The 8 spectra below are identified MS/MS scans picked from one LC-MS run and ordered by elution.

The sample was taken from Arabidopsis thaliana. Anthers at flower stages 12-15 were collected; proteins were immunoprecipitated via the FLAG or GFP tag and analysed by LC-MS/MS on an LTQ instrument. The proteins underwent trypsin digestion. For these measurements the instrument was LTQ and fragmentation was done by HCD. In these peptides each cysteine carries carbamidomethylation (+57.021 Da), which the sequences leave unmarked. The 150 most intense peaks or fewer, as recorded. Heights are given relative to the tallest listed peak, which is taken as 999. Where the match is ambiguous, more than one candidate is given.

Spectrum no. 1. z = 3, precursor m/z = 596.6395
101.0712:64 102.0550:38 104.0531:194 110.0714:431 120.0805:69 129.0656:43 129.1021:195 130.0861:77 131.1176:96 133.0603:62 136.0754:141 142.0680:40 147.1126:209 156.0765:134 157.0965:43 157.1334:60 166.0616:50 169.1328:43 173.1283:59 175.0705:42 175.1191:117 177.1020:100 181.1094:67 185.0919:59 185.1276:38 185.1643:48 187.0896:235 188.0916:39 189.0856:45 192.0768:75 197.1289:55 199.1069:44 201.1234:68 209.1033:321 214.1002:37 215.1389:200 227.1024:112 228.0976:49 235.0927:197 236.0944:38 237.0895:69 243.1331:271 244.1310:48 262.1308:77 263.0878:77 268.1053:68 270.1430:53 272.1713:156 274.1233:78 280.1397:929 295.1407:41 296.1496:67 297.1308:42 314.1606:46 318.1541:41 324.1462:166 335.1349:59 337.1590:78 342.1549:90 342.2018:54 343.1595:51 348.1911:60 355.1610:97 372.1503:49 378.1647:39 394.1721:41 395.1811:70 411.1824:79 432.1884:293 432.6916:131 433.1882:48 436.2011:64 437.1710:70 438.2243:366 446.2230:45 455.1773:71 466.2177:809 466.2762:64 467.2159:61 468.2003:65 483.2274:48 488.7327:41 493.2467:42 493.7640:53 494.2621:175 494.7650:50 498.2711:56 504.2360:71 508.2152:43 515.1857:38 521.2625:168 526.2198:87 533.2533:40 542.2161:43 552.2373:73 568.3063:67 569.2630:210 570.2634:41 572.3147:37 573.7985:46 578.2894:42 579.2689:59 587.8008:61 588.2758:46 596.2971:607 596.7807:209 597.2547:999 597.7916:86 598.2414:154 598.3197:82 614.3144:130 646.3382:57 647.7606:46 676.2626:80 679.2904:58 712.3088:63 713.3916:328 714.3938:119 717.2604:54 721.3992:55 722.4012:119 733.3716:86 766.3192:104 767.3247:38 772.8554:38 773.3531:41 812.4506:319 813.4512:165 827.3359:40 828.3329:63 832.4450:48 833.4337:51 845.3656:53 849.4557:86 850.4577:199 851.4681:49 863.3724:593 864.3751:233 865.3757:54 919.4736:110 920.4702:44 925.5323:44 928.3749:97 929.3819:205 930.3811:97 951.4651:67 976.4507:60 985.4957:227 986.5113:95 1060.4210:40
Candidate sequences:
1) KAEPSTVVLPSNESSDK - high
Assignments: 102.0550 immonium E; 129.1021 y1-18; 130.0861 y1-17; 147.1126 y1; 244.1310 y2-18; 274.1233 y5-18(2+); 348.1911 b7-18(2+); 432.1884 y8(2+); 432.6916 y8(2+)+i; 436.2011 y4; 488.7327 y9(2+); 587.8008 y11(2+); 614.3144 b6; 679.2904 y6; 766.3192 y7; 767.3247 y7+i; 812.4506 b8; 813.4512 b8+i; 845.3656 y8-18; 863.3724 y8; 864.3751 y8+i; 865.3757 y8+2i; 925.5323 b9; 976.4507 y9
Probable second peptide in the scan: MMTDGFNSCK, 2+, precursor 595.74. Ions: 263.0878 b2; 394.1721 y3; 508.2152 y4; 712.3088 y6; 827.3359 y7; 928.3749 y8

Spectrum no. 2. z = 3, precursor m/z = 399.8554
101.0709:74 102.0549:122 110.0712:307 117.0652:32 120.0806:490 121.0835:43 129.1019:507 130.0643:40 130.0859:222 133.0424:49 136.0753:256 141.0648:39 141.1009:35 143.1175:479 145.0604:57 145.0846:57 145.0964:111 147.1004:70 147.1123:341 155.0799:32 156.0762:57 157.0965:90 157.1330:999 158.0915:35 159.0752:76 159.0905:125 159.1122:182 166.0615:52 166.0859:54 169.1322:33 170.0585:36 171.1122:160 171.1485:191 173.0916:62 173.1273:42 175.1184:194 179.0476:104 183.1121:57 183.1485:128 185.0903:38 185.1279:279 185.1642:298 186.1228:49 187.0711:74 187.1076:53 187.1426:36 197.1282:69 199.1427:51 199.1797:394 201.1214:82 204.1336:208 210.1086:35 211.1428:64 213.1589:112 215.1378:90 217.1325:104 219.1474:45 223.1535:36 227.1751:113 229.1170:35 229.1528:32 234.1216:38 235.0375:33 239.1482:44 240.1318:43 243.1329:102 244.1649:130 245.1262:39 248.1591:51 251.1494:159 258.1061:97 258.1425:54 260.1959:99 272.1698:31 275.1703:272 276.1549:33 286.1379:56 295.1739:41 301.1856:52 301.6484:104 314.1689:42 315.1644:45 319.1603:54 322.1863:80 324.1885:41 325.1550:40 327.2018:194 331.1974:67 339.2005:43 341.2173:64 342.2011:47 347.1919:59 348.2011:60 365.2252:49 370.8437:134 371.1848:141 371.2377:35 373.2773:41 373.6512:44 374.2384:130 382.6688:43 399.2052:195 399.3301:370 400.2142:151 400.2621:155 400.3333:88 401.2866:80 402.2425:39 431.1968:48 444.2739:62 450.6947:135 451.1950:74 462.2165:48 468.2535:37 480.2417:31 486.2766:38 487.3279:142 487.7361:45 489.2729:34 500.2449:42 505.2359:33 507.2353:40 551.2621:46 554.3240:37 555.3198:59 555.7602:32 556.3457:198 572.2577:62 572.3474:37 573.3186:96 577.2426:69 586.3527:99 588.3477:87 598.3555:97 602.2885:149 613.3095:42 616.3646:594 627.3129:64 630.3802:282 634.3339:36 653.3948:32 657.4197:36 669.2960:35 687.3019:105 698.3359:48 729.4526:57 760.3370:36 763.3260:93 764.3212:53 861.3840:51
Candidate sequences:
1) SPLHWDDAEK - fairly high
Assignments: 102.0549 immonium E; 110.0712 immonium H; 129.1019 y1-18; 130.0859 y1-17; 147.1123 y1; 157.0965 a2; 159.0905 immonium W; 185.0903 b2; 258.1425 y2-18; 276.1549 y2; 347.1919 y3; 370.8437 y9(3+); 373.6512 y6-17(2+); 450.6947 y7(2+); 451.1950 y7(2+)+i; 462.2165 y4; 507.2353 y8(2+); 555.7602 y9(2+); 577.2426 y5; 763.3260 y6

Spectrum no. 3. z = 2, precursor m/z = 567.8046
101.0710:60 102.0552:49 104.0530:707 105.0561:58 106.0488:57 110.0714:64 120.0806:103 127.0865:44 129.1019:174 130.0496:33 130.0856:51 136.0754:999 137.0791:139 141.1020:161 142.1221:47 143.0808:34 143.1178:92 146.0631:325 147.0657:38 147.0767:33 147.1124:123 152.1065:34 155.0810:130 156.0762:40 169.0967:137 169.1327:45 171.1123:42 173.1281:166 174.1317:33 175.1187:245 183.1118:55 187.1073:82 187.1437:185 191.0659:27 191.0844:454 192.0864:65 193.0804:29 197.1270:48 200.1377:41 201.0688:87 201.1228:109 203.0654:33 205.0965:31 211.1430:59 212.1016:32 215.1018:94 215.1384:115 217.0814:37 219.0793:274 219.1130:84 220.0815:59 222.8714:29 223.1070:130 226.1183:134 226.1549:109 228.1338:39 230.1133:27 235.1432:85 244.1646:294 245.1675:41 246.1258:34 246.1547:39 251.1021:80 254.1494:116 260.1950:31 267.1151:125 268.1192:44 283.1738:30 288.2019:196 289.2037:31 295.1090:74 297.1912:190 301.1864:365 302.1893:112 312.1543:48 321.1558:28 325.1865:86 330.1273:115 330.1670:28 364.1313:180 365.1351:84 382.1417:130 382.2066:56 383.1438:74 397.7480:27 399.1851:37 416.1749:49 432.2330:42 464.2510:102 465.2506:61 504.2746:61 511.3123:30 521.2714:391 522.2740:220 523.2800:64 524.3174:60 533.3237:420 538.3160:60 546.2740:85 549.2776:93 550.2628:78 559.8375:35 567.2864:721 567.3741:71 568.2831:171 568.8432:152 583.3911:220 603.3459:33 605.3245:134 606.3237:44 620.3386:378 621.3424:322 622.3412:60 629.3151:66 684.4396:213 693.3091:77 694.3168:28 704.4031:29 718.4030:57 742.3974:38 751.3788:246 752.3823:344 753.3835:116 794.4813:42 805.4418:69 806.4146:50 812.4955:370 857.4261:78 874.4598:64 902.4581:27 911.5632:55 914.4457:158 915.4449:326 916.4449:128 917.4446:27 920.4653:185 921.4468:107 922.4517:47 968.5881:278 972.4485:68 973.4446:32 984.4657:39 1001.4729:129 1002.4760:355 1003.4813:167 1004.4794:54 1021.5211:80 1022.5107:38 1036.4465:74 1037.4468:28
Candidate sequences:
1) LTDSLTTDLR - fairly high
Assignments: 175.1187 y1; 187.1437 a2; 197.1270 b2-18; 215.1384 b2; 288.2019 y2; 289.2037 y2+i; 312.1543 b3-18; 330.1670 b3; 399.1851 b4-18; 504.2746 y4; 605.3245 y5; 606.3237 y5+i; 718.4030 y6; 805.4418 y7; 902.4581 y8-18; 920.4653 y8; 1021.5211 y9

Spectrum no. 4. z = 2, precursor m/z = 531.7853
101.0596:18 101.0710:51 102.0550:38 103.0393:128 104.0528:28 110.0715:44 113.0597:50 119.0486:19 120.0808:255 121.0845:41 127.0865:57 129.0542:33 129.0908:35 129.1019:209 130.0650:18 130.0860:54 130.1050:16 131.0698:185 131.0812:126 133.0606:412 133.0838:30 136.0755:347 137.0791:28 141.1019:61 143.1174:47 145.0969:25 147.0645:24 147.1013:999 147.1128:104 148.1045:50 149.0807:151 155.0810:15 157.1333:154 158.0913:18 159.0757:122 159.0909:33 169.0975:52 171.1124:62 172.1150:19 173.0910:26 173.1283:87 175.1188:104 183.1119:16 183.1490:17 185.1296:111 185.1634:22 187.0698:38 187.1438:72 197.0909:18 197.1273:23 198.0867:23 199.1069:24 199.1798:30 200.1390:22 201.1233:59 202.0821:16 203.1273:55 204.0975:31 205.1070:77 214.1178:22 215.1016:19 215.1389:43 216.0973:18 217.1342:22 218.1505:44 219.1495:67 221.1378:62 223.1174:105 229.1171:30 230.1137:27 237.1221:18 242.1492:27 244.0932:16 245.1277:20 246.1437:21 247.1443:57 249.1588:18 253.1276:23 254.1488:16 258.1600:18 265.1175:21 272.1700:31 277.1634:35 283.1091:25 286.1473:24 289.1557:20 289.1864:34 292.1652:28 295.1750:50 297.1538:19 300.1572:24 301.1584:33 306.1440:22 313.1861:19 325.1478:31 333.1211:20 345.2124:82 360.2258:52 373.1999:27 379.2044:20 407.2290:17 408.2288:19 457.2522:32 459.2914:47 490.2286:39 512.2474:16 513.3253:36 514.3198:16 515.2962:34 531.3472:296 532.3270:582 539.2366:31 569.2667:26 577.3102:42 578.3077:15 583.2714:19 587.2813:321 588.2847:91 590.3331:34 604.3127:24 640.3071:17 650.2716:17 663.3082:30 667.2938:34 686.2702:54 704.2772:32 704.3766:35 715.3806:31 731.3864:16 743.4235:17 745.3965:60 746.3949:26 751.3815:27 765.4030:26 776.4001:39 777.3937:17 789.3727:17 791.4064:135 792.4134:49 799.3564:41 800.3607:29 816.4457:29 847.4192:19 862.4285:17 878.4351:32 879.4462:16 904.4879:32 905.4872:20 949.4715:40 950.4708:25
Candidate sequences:
1) SALSNMVAAAK - fairly high
Assignments: 104.0528 immonium M; 129.1019 y1-18; 130.0860 y1-17; 130.1050 y1-18+i; 131.0812 a2; 147.1128 y1; 159.0757 b2; 200.1390 y2-18; 201.1233 y2-17; 218.1505 y2; 254.1488 b3-18; 289.1864 y3; 360.2258 y4; 459.2914 y5; 590.3331 y6; 704.3766 y7; 791.4064 y8; 792.4134 y8+i; 904.4879 y9; 905.4872 y9+i

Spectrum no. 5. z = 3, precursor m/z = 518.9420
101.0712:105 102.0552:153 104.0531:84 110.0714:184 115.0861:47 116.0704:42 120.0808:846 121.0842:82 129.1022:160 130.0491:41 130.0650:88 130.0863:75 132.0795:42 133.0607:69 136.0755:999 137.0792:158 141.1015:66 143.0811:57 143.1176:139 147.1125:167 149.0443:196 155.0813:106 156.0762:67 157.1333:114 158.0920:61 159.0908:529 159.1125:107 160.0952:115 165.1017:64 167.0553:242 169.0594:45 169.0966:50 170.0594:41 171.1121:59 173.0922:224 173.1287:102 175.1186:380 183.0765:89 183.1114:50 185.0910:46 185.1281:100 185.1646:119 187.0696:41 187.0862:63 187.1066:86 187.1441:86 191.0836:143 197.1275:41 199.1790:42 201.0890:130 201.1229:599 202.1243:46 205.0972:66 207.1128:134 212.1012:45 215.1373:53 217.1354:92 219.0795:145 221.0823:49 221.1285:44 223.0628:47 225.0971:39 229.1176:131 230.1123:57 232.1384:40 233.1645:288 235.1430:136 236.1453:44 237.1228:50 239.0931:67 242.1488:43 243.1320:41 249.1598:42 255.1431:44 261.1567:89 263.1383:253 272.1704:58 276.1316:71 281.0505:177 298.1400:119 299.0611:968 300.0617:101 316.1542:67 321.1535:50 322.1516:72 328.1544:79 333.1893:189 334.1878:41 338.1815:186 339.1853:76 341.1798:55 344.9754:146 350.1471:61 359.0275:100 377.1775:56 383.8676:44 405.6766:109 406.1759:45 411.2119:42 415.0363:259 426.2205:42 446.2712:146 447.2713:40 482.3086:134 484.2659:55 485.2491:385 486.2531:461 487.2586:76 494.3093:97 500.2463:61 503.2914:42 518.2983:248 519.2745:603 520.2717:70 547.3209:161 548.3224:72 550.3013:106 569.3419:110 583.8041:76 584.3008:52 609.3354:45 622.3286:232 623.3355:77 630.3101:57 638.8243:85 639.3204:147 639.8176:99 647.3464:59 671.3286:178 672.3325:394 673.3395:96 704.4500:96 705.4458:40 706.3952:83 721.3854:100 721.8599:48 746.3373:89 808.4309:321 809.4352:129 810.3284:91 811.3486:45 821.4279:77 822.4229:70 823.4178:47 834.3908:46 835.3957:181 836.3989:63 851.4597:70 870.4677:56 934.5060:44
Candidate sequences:
1) IFQTMIDHSPLPR - high
Assignments: 101.0712 immonium Q; 104.0531 immonium M; 110.0714 immonium H; 120.0808 immonium F; 121.0842 immonium F+i; 158.0920 y1-17; 175.1186 y1; 233.1645 a2; 255.1431 y2-17; 261.1567 b2; 272.1704 y2; 411.2119 y7(2+); 482.3086 y4; 569.3419 y5; 583.8041 y10(2+); 584.3008 y10(2+)+i; 638.8243 y11-18(2+); 639.3204 y11-17(2+); 639.8176 y11-17(2+)+i; 706.3952 y6; 821.4279 y7; 934.5060 y8

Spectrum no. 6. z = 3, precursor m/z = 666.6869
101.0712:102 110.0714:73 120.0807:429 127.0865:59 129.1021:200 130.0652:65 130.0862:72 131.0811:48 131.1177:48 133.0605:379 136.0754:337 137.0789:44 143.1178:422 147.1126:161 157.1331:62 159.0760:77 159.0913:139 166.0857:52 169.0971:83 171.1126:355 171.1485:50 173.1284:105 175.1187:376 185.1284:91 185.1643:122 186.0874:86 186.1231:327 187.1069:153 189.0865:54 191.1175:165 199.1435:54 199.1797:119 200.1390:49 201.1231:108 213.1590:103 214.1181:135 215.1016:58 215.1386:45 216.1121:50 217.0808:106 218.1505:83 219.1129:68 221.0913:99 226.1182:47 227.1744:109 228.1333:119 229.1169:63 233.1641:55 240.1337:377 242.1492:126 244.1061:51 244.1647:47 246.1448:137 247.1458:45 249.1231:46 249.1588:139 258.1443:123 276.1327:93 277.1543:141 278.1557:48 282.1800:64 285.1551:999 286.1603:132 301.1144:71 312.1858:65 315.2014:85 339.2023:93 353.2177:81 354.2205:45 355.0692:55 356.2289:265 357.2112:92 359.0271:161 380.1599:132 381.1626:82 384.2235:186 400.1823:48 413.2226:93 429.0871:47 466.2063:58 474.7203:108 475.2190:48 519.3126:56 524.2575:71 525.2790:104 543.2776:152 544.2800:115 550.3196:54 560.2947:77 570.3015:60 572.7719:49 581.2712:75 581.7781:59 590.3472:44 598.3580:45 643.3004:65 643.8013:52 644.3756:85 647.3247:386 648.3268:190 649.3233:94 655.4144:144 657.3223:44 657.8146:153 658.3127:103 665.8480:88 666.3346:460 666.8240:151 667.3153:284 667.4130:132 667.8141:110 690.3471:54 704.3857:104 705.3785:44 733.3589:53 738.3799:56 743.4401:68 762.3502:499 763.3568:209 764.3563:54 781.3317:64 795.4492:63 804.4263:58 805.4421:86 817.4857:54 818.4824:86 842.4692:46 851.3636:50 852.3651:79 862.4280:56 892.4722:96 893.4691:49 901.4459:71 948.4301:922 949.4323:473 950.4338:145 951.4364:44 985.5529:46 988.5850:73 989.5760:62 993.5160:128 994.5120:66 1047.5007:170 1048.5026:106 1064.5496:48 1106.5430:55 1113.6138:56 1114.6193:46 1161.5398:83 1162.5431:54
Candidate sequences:
1) GTVVLSEFTATSTNASTIAK - high
Assignments: 120.0807 immonium F; 129.1021 y1-18; 130.0862 y1-17; 131.0811 a2; 147.1126 y1; 159.0760 b2; 200.1390 y2-18; 201.1231 y2-17; 218.1505 y2; 240.1337 b3-18; 258.1443 b3; 339.2023 b4-18; 357.2112 b4; 519.3126 y5; 590.3472 y6; 704.3857 y7; 805.4421 y8; 892.4722 y9; 893.4691 y9+i; 993.5160 y10; 994.5120 y10+i; 1064.5496 y11
Probable second peptide in the scan: GLNVWDSFTHR, 2+, precursor 666.33. Ions: 171.1126 b2; 175.1187 y1; 285.1551 b3; 384.2235 b4; 413.2226 y3; 560.2947 y4; 570.3015 b5; 647.3247 y5; 762.3502 y6; 948.4301 y7; 1047.5007 y8; 1161.5398 y9

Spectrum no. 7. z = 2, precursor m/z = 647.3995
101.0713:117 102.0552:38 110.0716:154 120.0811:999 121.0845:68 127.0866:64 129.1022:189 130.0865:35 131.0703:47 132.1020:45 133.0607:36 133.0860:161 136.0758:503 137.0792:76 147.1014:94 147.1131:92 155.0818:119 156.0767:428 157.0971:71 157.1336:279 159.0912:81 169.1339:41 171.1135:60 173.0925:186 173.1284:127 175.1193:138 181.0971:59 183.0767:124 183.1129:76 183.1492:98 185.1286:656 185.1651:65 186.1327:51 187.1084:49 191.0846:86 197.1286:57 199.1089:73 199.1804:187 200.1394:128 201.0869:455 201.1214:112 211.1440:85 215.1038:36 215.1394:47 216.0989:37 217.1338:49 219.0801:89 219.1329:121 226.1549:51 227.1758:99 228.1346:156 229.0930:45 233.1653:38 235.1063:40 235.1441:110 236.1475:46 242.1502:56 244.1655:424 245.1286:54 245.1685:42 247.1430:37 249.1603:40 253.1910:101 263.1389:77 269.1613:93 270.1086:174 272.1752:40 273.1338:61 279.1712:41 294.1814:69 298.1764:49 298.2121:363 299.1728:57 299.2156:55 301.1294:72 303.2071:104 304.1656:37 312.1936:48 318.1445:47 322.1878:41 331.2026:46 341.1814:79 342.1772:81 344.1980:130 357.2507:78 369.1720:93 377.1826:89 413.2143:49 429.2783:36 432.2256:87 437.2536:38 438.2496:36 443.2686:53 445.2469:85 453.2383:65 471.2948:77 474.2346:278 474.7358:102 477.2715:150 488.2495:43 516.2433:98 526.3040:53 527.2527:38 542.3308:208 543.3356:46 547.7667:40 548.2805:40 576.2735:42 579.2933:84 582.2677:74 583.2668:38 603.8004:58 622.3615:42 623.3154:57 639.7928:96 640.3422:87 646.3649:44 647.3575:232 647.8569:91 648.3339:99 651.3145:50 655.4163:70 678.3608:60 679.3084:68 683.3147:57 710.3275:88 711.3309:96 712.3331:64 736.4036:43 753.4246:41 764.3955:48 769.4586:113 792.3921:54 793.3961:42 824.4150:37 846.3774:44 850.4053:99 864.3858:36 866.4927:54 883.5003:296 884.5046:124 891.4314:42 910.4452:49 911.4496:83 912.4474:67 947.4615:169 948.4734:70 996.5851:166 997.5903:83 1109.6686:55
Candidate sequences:
1) LALLNNIANLPK - high
Assignments: 129.1022 y1-18; 130.0865 y1-17; 147.1131 y1; 157.1336 a2; 185.1286 b2; 186.1327 b2+i; 226.1549 y2-18; 244.1655 y2; 245.1685 y2+i; 298.2121 b3; 299.1728 int(NIA); 299.2156 b3+i; 342.1772 int(LNN); 357.2507 y3; 413.2143 int(NNIA); 471.2948 y4; 542.3308 y5; 543.3356 y5+i; 622.3615 b6-17; 655.4163 y6; 769.4586 y7; 883.5003 y8; 884.5046 y8+i; 996.5851 y9; 997.5903 y9+i; 1109.6686 y10

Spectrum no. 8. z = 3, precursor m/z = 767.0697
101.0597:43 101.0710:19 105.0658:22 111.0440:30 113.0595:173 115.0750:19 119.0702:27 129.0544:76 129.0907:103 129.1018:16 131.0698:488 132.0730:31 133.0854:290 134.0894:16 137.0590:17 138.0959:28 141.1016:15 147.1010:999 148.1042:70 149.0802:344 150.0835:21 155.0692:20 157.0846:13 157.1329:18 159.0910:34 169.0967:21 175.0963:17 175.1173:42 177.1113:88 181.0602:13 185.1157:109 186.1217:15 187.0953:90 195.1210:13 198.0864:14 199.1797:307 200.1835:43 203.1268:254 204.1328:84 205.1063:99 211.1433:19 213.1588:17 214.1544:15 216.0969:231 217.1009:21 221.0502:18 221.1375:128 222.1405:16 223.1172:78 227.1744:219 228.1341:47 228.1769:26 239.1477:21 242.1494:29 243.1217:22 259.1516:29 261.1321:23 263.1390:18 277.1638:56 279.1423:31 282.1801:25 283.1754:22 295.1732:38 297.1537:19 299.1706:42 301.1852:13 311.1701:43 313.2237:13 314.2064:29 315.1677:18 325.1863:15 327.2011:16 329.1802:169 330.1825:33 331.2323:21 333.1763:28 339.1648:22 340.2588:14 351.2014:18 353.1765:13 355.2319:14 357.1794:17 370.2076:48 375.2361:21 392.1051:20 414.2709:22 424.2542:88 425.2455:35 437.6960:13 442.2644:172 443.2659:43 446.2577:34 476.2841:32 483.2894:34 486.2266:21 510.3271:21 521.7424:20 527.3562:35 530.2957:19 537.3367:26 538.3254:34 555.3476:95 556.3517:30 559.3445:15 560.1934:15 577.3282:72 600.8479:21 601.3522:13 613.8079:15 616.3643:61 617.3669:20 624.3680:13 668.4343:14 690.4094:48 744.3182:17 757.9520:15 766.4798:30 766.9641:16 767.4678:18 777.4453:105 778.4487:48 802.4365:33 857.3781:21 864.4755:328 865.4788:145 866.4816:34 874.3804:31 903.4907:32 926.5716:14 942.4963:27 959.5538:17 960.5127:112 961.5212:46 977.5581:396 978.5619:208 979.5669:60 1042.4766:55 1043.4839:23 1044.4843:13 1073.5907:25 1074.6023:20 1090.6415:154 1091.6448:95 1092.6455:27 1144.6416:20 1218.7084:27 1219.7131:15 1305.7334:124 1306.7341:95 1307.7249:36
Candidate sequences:
1) LNAAICCAPALALGTWGLLEGK - fairly high
Assignments: 129.1018 y1-18; 159.0910 immonium W; 186.1217 y2-18; 204.1328 y2; 228.1341 b2; 299.1706 b3; 315.1677 y3-18; 333.1763 y3; 353.1765 b4-17; 370.2076 b4; 446.2577 y4; 483.2894 b5; 559.3445 y5; 616.3643 y6; 617.3669 y6+i; 802.4365 y7; 874.3804 b8; 903.4907 y8; 942.4963 y9-18; 960.5127 y9; 961.5212 y9+i; 1042.4766 b10; 1043.4839 b10+i; 1044.4843 b10+2i; 1073.5907 y10; 1074.6023 y10+i; 1144.6416 y11
Probable second peptide in the scan: LISQIISSLTTSLR, 2+, precursor 766.46. Ions: 175.1173 y1; 227.1744 b2; 314.2064 b3; 375.2361 y3; 442.2644 b4; 476.2841 y4; 555.3476 b5; 577.3282 y5; 668.4343 b6; 690.4094 y6; 777.4453 y7; 864.4755 y8; 977.5581 y9; 1090.6415 y10; 1218.7084 y11; 1305.7334 y12